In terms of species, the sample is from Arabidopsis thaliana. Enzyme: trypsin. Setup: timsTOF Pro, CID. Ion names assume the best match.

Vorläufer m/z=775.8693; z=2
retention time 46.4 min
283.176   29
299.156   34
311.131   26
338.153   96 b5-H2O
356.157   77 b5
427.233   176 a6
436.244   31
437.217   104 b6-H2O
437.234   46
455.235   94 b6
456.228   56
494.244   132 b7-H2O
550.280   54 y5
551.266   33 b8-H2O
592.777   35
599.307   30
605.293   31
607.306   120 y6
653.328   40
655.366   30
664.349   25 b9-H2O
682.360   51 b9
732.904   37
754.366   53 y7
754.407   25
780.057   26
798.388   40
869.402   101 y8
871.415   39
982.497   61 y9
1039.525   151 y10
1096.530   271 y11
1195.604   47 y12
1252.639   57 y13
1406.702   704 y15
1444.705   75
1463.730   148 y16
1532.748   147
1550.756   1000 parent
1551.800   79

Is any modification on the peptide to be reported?
Nope.

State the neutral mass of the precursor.
1549.724 Da, which is the difference m/z − 1.00728 multiplied by 2.

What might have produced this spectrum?
  SGPGGVGGLDFGNFGGR: 0.99

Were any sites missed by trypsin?
Zero missed sites.

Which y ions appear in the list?
y5, y6, y7, y8, y9, y10, y11, y12, y13, y15 and y16.